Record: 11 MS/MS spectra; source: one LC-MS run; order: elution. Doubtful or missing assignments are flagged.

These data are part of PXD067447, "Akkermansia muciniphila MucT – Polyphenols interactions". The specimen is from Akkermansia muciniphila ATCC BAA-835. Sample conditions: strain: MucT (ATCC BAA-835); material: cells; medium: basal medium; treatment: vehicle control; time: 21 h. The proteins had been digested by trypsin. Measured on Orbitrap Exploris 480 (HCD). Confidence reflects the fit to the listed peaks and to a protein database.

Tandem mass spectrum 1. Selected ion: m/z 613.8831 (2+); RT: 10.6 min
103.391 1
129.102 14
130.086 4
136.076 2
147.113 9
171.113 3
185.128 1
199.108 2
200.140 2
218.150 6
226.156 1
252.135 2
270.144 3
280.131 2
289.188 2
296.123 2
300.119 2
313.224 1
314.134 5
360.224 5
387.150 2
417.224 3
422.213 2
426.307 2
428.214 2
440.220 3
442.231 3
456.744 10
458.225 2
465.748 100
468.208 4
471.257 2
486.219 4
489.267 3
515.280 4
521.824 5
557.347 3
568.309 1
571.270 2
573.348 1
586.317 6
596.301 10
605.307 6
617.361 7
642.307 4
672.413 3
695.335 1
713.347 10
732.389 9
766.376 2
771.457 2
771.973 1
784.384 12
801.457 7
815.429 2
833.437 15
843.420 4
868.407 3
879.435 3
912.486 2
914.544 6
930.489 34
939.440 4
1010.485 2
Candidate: IAKIEVVNRGK
Confidence: very likely, 90%
Modifications: none; Bonds covered: 7 of 10; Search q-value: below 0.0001
Annotated peaks: y1-H2O 129.102; y1-NH3 130.086; y1 147.113; b2 185.128; b3 313.224; b4 426.307; y9 2+ 521.824; y10 2+ 557.347; y5 573.348; y6 672.413; y7 801.457; y8 914.544

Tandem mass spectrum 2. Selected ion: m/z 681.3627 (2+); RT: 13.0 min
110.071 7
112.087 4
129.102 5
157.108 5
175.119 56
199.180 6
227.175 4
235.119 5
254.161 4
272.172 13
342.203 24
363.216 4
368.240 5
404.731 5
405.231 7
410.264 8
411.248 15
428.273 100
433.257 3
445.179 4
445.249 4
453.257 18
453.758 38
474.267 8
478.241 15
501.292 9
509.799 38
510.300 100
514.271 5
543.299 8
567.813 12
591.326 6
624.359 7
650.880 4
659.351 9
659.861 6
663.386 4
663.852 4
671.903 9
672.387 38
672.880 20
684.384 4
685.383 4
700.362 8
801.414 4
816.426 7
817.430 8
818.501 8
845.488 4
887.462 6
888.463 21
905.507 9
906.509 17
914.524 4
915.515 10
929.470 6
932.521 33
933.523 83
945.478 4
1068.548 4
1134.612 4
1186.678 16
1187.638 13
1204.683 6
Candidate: LYRQTPEGIER
Confidence: very likely, 90%
Modifications: none; Bonds covered: 6 of 10; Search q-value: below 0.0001
Annotated peaks: imm R-NH3 112.087; y1-H2O 157.108; y1 175.119; b3 433.257; y4 474.267; y6 700.362; y7 801.414; b7 888.463; y8 929.470; b8 945.478; y9-NH3 1068.548
Probable second peptide in the scan: ILDLPHKDPRR [z=2] - b2 227.175; b3 342.203; y3 428.273; y4 543.299; y7 905.507; b8 932.521

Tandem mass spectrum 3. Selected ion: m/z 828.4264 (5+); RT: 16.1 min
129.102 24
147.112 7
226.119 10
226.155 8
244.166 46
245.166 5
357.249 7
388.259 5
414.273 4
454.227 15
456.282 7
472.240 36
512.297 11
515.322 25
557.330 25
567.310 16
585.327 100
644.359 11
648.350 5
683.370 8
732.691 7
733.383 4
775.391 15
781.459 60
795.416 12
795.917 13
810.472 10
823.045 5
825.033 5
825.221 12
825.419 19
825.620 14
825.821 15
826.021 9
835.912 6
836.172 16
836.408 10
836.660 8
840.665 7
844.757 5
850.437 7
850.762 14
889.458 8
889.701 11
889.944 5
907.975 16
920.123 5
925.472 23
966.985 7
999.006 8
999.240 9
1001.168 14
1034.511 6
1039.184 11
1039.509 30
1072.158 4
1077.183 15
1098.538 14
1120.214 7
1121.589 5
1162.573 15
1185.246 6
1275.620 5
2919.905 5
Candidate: NARLPSSPEKDRLPETSGMEKPQPQPEDNKPVPAAAQK
Confidence: toss-up, 60%
Annotated peaks: y1-H2O 129.102; y1 147.112; y10 2+ 512.297; y6 585.327; y18 3+ 648.350; b20 3+ 732.691; b21 3+ 775.391; y8 781.459; y15 2+ 795.416; y15 2+ isotope 795.917; parent-NH3 5+ 825.033; b23 3+ 850.437; y17 2+ 907.975; b25 3+ 925.472; b28 3+ 1039.184; b29 3+ 1077.183; b20 2+ 1098.538; y11-NH3 1121.589; b21 2+ 1162.573; b32 3+ 1185.246

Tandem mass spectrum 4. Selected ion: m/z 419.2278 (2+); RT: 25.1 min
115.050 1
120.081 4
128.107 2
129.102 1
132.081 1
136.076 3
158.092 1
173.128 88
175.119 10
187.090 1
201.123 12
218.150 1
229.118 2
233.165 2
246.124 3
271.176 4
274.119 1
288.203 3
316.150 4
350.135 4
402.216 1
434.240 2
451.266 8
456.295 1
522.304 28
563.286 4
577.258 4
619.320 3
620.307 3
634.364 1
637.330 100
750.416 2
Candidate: SLDAYLR
Confidence: near certain, 99%
Modifications: none; Bonds covered: 6 of 6; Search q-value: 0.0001
Annotated peaks: imm Y 136.076; y1-NH3 158.092; a2 173.128; y1 175.119; b2 201.123; internal LD 229.118; y2-NH3 271.176; y2 288.203; b3 316.150; internal DAY 350.135; y3-NH3 434.240; y3 451.266; y4 522.304; y5-H2O 619.320; y5-NH3 620.307; y5 637.330; y6 750.416

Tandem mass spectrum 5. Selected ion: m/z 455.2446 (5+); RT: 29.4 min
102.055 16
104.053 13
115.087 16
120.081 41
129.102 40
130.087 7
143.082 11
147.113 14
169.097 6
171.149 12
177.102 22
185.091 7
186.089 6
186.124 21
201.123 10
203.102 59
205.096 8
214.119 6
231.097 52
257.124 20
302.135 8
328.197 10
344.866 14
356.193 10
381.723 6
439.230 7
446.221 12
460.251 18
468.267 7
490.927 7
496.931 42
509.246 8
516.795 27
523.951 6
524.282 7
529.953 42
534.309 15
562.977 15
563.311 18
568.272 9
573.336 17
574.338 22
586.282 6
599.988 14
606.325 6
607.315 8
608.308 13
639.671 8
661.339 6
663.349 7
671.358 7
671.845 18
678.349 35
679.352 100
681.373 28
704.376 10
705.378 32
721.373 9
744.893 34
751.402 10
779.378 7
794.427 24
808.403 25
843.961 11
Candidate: AANVTEVVFDRGGFKFCGKVK
Confidence: near certain, 99%
Modifications: none; Bonds covered: 10 of 20; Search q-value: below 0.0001
Annotated peaks: imm E 102.055; a2 115.087; imm F 120.081; y1-H2O 129.102; y1-NH3 130.087; b2 143.082; y1 147.113; b3 257.124; a4 328.197; b4 356.193; b5-H2O 439.230; y13 3+ 496.931; y14 3+ 529.953; y5 534.309; y15 3+ 562.977; y15 3+ isotope 563.311; b6-H2O 568.272; b6 586.282; y17 3+ 639.671; y12 2+ 671.358; y6 681.373; y13 2+ 744.893; y14 2+ 794.427; y15 2+ 843.961

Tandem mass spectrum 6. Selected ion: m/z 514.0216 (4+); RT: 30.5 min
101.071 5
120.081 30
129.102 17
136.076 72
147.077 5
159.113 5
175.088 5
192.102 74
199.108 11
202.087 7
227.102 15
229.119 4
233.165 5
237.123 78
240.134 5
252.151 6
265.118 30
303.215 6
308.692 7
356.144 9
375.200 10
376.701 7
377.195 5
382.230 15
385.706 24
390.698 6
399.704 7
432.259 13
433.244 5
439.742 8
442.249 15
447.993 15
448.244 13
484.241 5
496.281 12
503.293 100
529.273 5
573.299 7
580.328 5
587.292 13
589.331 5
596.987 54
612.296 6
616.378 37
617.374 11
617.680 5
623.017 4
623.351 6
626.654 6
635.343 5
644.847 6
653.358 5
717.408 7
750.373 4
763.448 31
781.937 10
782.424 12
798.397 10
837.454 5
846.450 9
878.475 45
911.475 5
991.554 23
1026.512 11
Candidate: YTPEEKQSVLDFIAERK
Confidence: near certain, 99%
Modifications: none; Bonds covered: 13 of 16; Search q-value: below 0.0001
Annotated peaks: imm Q 101.071; imm F 120.081; y1-H2O 129.102; imm Y 136.076; internal TP 199.108; internal PE 227.102; internal LD 229.119; a2 237.123; y4 2+ 252.151; b2 265.118; y2 303.215; y5 2+ 308.692; internal PEE 356.144; y6 2+ 382.230; y3 432.259; y7 2+ 439.742; y15 4+ 447.993; y15 4+ isotope 448.244; internal PEEK 484.241; y8 2+ 496.281; y4 503.293; y10-H2O 2+ 580.328; y10 2+ 589.331; y15 3+ 596.987; internal PEEKQ 612.296; y5 616.378; y11-NH3 2+ 644.847; y11 2+ 653.358; y12 2+ 717.408; y6 763.448; y13 2+ 781.937; y14-H2O 2+ 837.454; y14 2+ 846.450; y7 878.475; y8 991.554

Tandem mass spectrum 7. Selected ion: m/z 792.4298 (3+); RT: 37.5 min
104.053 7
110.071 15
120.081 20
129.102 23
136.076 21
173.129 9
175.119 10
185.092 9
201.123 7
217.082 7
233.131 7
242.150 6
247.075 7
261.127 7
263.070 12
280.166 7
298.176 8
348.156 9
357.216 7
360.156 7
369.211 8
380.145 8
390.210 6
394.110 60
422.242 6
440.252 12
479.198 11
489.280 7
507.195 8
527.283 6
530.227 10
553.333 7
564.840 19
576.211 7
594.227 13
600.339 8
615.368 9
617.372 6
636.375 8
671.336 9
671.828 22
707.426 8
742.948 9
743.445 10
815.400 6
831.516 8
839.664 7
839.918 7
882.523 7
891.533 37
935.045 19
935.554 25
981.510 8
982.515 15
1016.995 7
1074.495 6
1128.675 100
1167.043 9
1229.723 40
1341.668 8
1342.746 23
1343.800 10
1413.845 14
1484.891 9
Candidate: M[Oxidation]DMISPSIAALTPSLTLKVTNR
Confidence: toss-up, 50%
Could also be: MDM[Oxidation]ISPSIAALTPSLTLKVTNR, toss-up, 45%
Same sequence; the site is what is uncertain.
Annotated peaks for the leading candidate: imm M 104.053; internal IS-CO 173.129; y1 175.119; internal SP 185.092; internal IS 201.123; internal DM 247.075; b2 263.070; internal ISP-H2O 280.166; internal ISP 298.176; y6-NH3 2+ 357.216; internal PSIA 369.211; y3 390.210; b3 394.110; internal PSIAA 440.252; a4 479.198; y4 489.280; b4 507.195; b5-CH4SO 530.227; internal PSIAAL 553.333; y10 2+ 564.840; b5-H2O 576.211; b5 594.227; y11 2+ 615.368; y5 617.372; y13 2+ 707.426; y14 2+ 742.948; y14 2+ isotope 743.445; y17-H2O 2+ 882.523; y17 2+ 891.533; y18 2+ 935.045; y18 2+ isotope 935.554; y10 1128.675; y11 1229.723; y13 1413.845; y14 1484.891

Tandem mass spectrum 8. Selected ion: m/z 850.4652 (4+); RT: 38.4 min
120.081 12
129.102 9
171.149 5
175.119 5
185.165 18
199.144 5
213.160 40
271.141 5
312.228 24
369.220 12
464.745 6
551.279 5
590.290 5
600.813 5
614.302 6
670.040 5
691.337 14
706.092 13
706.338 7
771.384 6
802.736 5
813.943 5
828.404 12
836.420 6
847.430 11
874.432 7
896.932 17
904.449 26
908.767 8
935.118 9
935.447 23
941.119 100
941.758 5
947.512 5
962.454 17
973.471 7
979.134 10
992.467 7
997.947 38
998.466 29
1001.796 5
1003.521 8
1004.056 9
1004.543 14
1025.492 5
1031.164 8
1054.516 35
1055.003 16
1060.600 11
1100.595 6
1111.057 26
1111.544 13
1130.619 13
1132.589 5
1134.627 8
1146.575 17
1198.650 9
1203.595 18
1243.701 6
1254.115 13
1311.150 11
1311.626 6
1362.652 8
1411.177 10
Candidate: MGKGKGAVEGWVAVVRPGNILFEVGGVTESQAR
Confidence: very likely, 90%
Modifications: none; Bonds covered: 11 of 32; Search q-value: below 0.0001
Annotated peaks: imm F 120.081; y1 175.119; b11 2+ 551.279; y5 590.290; b12 2+ 600.813; y6 691.337; y8 847.430; y9 904.449; b19 2+ 947.512; y10 1003.521; b20 2+ 1004.056; b21 2+ 1060.600; b23 2+ 1198.650

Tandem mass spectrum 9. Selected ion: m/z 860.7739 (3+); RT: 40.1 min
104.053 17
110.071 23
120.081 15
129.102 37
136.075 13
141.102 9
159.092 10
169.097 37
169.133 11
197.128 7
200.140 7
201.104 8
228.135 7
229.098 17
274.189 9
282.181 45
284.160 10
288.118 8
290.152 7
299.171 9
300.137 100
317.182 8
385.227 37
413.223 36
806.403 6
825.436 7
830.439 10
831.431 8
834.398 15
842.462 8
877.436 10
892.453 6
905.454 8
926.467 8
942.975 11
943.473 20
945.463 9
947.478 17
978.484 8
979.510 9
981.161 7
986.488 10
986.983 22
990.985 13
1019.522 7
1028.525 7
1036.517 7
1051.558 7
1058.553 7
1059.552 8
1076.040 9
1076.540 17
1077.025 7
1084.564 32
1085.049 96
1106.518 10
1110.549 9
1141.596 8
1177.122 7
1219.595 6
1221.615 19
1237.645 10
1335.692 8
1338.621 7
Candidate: MPALPVSPNAMHIYLDDKGNVQGL
Confidence: very likely, 90%
Modifications: none; Bonds covered: 10 of 23; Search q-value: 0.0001
Annotated peaks: imm M 104.053; imm H 110.071; imm Y 136.075; a2 201.104; b2 229.098; internal PAL 282.181; internal PVS 284.160; y3-H2O 299.171; b3 300.137; y3 317.182; a4 385.227; b4 413.223; y8 830.439; y17 2+ 942.975; y17 2+ isotope 943.473; y9 945.463; y18 2+ 986.488; y18 2+ isotope 986.983; y10 1058.553; y10 isotope 1059.552; y20-NH3 2+ 1076.040; y20-NH3 2+ isotope 1076.540; y20 2+ 1084.564; y11 1221.615

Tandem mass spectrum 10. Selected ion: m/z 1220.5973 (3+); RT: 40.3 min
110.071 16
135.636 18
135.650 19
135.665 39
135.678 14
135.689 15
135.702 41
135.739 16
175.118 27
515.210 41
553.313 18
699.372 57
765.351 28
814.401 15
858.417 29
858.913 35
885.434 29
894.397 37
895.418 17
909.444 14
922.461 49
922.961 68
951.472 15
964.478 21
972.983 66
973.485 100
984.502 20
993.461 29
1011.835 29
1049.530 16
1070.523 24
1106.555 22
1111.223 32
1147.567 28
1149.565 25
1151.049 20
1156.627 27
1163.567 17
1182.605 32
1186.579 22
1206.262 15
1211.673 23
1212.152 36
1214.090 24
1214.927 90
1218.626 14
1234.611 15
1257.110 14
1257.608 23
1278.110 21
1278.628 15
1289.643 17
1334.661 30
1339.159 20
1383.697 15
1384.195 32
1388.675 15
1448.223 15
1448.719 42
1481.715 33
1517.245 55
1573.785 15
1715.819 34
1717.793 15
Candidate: DVDNALHEVIQTWGHKTPEEAAAYVADMKQHR
Confidence: near certain, 99%
Modifications: none; Bonds covered: 17 of 31; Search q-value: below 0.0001
Annotated peaks: imm H 110.071; y1 175.118; b5 515.210; y5 699.372; b7 765.351; y6 814.401; b15 2+ 858.417; b15 2+ isotope 858.913; y7 885.434; b8 894.397; b16 2+ 922.461; b16 2+ isotope 922.961; b17-NH3 2+ 964.478; b17 2+ 972.983; b17 2+ isotope 973.485; y8 984.502; b9 993.461; b10 1106.555; y9 1147.567; parent-NH3 3+ 1214.927; y10 1218.626; b11 1234.611; b23 2+ 1257.110; b23 2+ isotope 1257.608; y11 1289.643; y24 2+ 1383.697; y24 2+ isotope 1384.195; y25 2+ 1448.223; y25 2+ isotope 1448.719; b15 1715.819

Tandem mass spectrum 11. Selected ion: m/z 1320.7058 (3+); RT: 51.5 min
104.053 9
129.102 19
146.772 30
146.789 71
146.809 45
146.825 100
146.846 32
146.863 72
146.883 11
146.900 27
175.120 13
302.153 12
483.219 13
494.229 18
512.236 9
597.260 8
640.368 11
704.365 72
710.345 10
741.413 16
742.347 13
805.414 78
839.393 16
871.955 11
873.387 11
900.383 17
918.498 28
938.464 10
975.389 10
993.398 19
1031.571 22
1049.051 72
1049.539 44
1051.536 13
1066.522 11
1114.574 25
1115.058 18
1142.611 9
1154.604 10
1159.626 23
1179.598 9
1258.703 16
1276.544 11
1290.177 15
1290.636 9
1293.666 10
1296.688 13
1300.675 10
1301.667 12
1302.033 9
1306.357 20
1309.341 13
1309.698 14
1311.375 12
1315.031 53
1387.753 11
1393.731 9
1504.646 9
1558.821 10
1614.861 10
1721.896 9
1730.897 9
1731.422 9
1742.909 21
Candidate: GLMAKPSGEIIERPITANFREGLSVLEYFISTHGAR
Confidence: toss-up, 60%
Annotated peaks: imm M 104.053; y1 175.120; b3 302.153; y7 741.413; y9 1051.536; y11 1293.666; parent-NH3 3+ 1315.031; y31-NH3 2+ 1721.896